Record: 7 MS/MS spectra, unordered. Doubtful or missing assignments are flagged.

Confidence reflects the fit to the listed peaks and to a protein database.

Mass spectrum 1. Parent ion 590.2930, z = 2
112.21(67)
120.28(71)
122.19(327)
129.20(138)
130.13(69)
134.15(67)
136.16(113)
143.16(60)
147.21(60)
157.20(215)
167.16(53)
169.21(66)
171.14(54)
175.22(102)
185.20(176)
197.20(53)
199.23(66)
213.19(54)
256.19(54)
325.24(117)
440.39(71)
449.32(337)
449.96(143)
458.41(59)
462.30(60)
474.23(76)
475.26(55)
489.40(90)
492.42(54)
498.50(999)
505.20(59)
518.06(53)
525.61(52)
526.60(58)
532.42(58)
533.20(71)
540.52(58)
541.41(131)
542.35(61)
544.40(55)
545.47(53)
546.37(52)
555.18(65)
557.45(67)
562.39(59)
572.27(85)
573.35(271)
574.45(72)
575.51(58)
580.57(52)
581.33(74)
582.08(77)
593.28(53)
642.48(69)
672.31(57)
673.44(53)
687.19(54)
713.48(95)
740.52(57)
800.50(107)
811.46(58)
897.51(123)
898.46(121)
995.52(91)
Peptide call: ALPSAS(+79.97)PTSIR (good)
Chemical formula: C47H83N14O19P
Mass error: +1.5 ppm
Share of listed intensity explained: 54%
Source protein: Gamma-aminobutyric acid receptor subunit alpha-4 (GABRA4, P48169)
Neutral mass: 1178.571 Da
Order taken from the database: A1-L2, P7-I10
Identified fragments:
  157.20 a2 or y1-H2O
  167.16 b2-H2O
  175.22 y1
  185.20 b2
  440.39 b5
  449.32 y9-H3PO4++
  449.96 y8++
  458.41 y4-H2O
  489.40 y9-H2O++
  498.50 y9++
  541.41 prec-H3PO4++
  573.35 y5
  574.45 y5 isotope
  581.33 prec-H2O++
  642.48 y6-H3PO4
  713.48 y7-H3PO4
  740.52 y6
  800.50 y8-H3PO4
  811.46 y7
  897.51 y9-H3PO4
  898.46 y8
  995.52 y9

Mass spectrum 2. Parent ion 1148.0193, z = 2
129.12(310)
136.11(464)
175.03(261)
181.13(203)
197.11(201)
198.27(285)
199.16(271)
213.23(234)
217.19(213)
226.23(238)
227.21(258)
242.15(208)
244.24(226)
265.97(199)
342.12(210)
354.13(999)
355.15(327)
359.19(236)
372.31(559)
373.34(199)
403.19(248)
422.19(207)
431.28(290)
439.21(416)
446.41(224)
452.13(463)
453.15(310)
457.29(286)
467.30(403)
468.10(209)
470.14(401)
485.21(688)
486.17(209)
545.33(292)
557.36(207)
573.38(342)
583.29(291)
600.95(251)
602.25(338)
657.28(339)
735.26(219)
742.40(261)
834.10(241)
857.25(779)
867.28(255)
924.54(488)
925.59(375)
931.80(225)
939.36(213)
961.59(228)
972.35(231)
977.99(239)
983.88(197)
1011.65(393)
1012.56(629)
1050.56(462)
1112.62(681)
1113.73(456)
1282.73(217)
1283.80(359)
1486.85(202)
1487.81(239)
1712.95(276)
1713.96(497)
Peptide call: SS(+79.97)SQIPEGFGLTSGGSNYSLAR (tentative); alternatively SSS(+79.97)QIPEGFGLTSGGSNYSLAR (speculative); alternatively S(+79.97)SSQIPEGFGLTSGGSNYSLAR (speculative)
Too few site-determining ions to place the modification firmly.
Source protein: WD repeat-containing protein 7 (WDR7, Q9Y4E6)
Neutral mass: 2294.024 Da
Identified fragments for the first candidate:
  136.11 imm(Y)
  175.03 y1
  227.21 a2
  244.24 b3-H3PO4
  342.12 b3
  359.19 y3
  372.31 b4-H3PO4
  373.34 b4-H3PO4 isotope
  446.41 y4
  452.13 b4-H2O
  470.14 b4
  485.21 b5-H3PO4
  486.17 b5-H3PO4 isotope
  583.29 b5
  857.25 y17++
  867.28 y8
  924.54 y9
  972.35 b10-H3PO4
  1011.65 y10
  1112.62 y11
  1113.73 y11 isotope
  1282.73 y13
  1486.85 y15
  1712.95 y17

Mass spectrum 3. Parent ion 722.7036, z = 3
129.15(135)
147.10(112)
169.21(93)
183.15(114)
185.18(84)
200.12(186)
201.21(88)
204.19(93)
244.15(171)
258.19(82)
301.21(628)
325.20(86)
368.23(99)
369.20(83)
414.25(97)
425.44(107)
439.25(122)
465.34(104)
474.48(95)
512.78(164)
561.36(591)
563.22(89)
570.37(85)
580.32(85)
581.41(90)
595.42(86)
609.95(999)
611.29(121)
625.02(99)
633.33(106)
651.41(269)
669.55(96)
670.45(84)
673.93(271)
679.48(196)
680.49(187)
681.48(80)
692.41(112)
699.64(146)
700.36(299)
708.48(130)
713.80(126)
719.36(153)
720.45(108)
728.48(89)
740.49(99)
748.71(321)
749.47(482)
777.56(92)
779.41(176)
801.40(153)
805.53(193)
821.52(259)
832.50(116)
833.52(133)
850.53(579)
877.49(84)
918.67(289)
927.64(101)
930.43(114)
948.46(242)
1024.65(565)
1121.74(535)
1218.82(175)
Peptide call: AQSVS(+79.97)PVQAPPPGGSAQLLPGK (firm)
Chemical formula: C92H153N26O32P
Mass error: +0.4 ppm
Share of listed intensity explained: 56%
Source protein: Protein capicua homolog (CIC, Q96RK0)
Neutral mass: 2165.089 Da
Order taken from the database: A1-Q2, S3-V7, G13-L18
Identified fragments:
  129.15 y1-H2O
  147.10 y1
  183.15 b2-NH3
  200.12 b2
  204.19 y2
  301.21 y3
  368.23 b4-H2O
  414.25 y4
  512.78 y11++
  561.36 y12++
  609.95 y13++
  633.33 b6-NH3
  651.41 b7-H3PO4
  708.48 y7-H2O
  749.47 b7
  779.41 b8-H3PO4
  850.53 b9-H3PO4
  877.49 b8
  927.64 y10
  930.43 b9-H2O
  948.46 b9
  1024.65 y11
  1121.74 y12
  1218.82 y13

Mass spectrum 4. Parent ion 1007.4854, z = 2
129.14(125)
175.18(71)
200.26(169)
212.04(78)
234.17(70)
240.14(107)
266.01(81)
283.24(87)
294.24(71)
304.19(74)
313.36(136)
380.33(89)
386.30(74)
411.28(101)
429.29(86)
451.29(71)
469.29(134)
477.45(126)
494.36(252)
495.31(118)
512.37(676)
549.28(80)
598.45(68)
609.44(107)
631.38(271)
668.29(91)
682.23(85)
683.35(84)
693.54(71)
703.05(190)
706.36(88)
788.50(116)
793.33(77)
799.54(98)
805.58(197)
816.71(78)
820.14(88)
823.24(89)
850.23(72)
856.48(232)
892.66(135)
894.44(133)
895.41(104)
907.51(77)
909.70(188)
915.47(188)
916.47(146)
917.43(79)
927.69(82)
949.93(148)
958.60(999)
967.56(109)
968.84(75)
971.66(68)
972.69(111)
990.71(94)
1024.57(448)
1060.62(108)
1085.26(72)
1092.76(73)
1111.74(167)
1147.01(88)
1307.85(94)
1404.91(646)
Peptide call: AKTQT(+79.97)PPVSPAPQPTEER (good); alternatively AKT(+79.97)QTPPVSPAPQPTEER (speculative)
Too few site-determining ions to place the modification firmly.
Chemical formula: C83H137N24O32P
Mass error: -0.3 ppm
Share of listed intensity explained: 53%
Source protein: Src substrate cortactin (CTTN, Q14247)
Neutral mass: 2012.956 Da
Order taken from the database: A1-K2, T3-Q4, P7-V8, P10-A11, P12-Q13, P14-E16
Identified fragments for the first candidate:
  175.18 y1
  200.26 b2
  283.24 b3-H2O
  304.19 y2
  411.28 b4-H2O
  429.29 b4
  512.37 b5-H3PO4
  609.44 b6-H3PO4
  631.38 y5
  703.05 y13++
  706.36 b7-H3PO4
  793.33 y14++
  805.58 b8-H3PO4
  856.48 y7
  892.66 b9-H3PO4
  958.60 prec-H3PO4++
  1024.57 y9
  1060.62 b11-H3PO4
  1111.74 y10
  1307.85 y12
  1404.91 y13

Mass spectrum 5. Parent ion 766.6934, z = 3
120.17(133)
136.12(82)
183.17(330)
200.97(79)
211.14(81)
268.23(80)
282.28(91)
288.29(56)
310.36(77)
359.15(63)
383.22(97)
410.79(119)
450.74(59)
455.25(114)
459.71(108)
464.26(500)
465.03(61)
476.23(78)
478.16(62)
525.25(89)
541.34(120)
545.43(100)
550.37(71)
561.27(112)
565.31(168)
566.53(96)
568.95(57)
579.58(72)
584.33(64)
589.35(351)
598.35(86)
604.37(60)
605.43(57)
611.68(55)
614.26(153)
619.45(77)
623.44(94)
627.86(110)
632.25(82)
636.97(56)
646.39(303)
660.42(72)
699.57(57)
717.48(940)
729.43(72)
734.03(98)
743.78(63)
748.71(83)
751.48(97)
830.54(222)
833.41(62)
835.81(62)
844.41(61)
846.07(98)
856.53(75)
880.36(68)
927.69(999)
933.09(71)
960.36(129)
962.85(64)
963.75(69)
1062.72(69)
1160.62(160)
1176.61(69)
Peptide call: unknown
Neutral mass: 2297.058 Da

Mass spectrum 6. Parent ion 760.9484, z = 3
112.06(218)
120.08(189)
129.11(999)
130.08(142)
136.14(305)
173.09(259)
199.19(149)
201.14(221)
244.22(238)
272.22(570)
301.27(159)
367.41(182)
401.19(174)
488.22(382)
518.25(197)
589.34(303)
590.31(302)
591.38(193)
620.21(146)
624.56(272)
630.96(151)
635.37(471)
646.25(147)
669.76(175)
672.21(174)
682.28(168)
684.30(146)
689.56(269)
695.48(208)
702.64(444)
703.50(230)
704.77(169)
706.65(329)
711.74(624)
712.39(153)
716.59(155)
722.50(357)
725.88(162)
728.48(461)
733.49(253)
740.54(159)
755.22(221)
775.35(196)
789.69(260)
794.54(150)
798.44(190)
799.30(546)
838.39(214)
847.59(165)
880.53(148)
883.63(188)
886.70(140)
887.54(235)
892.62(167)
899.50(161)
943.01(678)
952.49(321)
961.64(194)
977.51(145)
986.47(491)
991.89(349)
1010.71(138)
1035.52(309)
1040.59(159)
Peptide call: LSSSDRYS(+79.97)DAS(+79.97)DDSFSEPR (tentative); alternatively LSS(+79.97)SDRYSDAS(+79.97)DDSFSEPR (speculative); alternatively LSS(+79.97)SDRYS(+79.97)DASDDSFSEPR (speculative); alternatively LSSS(+79.97)DRYSDAS(+79.97)DDSFSEPR (speculative)
Too few site-determining ions to place the modification firmly.
Neutral mass: 2279.823 Da
Identified fragments for the first candidate:
  120.08 imm(F)
  136.14 imm(Y)
  173.09 a2
  201.14 b2
  272.22 y2
  401.19 y3
  488.22 y4
  635.37 y5
  646.25 b6
  722.50 y6
  728.48 prec-H3PO4+++
  755.22 prec-H2O+++
  847.59 y14-H3PO4++
  887.54 y14-H2O++
  952.49 y8
  991.89 y17-H3PO4++
  1035.52 y18-H3PO4++

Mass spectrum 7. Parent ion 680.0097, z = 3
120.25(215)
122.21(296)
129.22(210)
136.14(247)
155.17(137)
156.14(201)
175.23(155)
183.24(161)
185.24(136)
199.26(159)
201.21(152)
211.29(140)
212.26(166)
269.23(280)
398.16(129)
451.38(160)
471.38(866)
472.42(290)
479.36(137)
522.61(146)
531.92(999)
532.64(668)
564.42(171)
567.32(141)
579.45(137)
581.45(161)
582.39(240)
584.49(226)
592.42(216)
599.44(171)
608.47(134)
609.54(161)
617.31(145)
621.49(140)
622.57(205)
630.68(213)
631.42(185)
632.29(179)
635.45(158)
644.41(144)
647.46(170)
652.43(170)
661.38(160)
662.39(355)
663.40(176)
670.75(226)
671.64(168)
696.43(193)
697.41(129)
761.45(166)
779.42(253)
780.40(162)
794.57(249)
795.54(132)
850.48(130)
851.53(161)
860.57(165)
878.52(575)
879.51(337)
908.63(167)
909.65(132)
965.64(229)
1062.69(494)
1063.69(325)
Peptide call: LSPPGGSGS(+79.97)GVPGGGPLLPAAGR (tentative); alternatively LSPPGGS(+79.97)GSGVPGGGPLLPAAGR (tentative)
Too few site-determining ions to place the modification firmly.
Source protein: Neuroligin-2 (NLGN2, Q8NFZ4)
Neutral mass: 2037.007 Da
Identified fragments for the first candidate:
  175.23 y1
  201.21 b2
  471.38 y5
  472.42 y5 isotope
  531.92 y12++
  581.45 y13++
  584.49 y6
  622.57 b16-H3PO4++
  644.41 y15-H3PO4++
  647.46 prec-H3PO4+++
  662.39 b16-H2O++
  779.42 b10-H3PO4
  780.40 b10-H3PO4 isotope
  794.57 y8
  795.54 y8 isotope
  851.53 y9
  878.52 b11-H3PO4
  879.51 b11-H3PO4 isotope
  908.63 y10
  965.64 y11
  1062.69 y12
  1063.69 y12 isotope

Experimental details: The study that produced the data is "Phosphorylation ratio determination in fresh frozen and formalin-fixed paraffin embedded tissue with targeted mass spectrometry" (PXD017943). Sample source (organism): Homo sapiens. Mass spectrometer used: Orbitrap Fusion Lumos. Fragment tolerance: 0.5 m/z.